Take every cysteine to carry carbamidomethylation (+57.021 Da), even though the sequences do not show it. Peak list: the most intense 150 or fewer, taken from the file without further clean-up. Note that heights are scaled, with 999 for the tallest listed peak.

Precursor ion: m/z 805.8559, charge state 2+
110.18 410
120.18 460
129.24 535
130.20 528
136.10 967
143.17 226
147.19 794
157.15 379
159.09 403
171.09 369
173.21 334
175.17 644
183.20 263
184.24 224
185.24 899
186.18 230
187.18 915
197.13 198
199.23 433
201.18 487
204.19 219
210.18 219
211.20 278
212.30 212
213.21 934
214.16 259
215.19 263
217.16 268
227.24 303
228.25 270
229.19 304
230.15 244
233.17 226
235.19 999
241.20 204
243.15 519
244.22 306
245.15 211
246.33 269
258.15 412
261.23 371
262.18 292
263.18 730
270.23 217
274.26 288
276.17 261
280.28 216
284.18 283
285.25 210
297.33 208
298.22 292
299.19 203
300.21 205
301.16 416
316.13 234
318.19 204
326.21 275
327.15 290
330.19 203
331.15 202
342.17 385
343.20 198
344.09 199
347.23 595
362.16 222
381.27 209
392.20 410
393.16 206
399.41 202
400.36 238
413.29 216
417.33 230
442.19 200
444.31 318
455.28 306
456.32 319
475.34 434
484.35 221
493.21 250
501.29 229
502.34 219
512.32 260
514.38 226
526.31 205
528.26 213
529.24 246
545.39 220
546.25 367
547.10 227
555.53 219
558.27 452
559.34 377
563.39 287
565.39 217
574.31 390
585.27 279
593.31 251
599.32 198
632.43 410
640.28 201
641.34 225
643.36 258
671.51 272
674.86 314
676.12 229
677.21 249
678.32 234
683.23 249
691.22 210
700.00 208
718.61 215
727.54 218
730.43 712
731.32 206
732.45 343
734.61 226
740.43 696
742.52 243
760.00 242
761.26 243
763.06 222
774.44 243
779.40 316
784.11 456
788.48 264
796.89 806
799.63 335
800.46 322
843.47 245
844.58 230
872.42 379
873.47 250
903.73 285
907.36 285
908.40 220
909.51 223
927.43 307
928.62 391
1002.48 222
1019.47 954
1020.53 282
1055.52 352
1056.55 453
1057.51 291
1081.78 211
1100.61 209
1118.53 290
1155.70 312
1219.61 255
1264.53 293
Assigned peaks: 147.19 = y1 +K; 276.17 = y2 +E; 347.23 = y3 +A; 484.35 = y4 +D(+21.98); 585.27 = y5 +T; 872.42 = y8 +SSL; 1019.47 = y9 +F; 1118.53 = y10 +V; 1219.61 = y11 +T; 674.86 = y12++ +E; 740.43 = y13++ +M; 263.18 = b2 +MM; 392.20 = b3 +E; 493.21 = b4 +T; 1264.53 = b11; 129.24 = y1-H2O; 574.31 = b5-H2O; 235.19 = a2; 796.89 = p-H2O++; 120.18 = imm F; 873.47 = y8 13C; 1020.53 = y9 13C
Putative peptide: MMETVFSSLTDAEK and a sodium ion in place of a proton (+21.982 Da), position not fixed by the fragments [0.90]

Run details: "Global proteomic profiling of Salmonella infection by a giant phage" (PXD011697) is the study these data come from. The sample: organism: Salmonella enterica serovar Typhimurium; material: cells; medium: M9CA medium with glucose. Cleaved with trypsin. Acquired on Orbitrap Fusion Lumos. Low-resolution MS/MS; allow 0.5 m/z on fragment masses.